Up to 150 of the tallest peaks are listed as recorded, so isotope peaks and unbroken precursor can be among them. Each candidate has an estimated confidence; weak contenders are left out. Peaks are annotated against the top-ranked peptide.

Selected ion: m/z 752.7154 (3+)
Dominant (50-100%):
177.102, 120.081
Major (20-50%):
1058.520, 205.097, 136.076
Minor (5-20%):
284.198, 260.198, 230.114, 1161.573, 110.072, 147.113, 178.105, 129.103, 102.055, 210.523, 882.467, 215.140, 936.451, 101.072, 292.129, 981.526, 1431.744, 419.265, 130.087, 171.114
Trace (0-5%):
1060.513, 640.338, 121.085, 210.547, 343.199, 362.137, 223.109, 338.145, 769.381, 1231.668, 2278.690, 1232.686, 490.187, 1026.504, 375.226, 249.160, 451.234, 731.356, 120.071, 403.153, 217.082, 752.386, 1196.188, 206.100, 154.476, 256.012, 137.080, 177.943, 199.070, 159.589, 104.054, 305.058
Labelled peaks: 147.113: y1 +K, 260.198: y2 +I, 375.226: y3 +D, 640.338: y5 +HQ, 769.381: y6 +E, 882.467: y7 +L, 981.526: y8 +V, 1231.668: y10 +HI, 1431.744: y12 +AE, 1026.504: y17^2, 205.097: b2 +GF, 129.103: y1-H2O, 130.087: y1-NH3, 403.153: b4-H2O, 177.102: a2, 199.070: internal ES-H2O, 217.082: internal ES, 292.129: internal YQ, 338.145: internal AEH, 101.072: immonium Q, 102.055: immonium E, 110.072: immonium H, 120.081: immonium F, 136.076: immonium Y, 121.085: immonium F+i, 137.080: immonium Y+i, 178.105: a2+i, 206.100: b2+i
Peptide matches: {"GFESYQIAEHIVLEHQDIK": "near certain"}
Modified residues: none; Molecular formula: C102H154N26O32; Theoretical neutral mass: 2255.1222 Da; Mass error: +0.9 ppm; Intensity explained: 69%; Protein's organism: Bacillus subtilis; Neutral mass: 2255.124 Da; Order taken from the database: G1-F2, E3-I7, A8-E9, H10-I11, H15-Q16

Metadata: The sample analysed here came from Bacillus subtilis subsp. subtilis str. 168. Digestion: trypsin. The mass spectrometer used for acquisition was Q Exactive.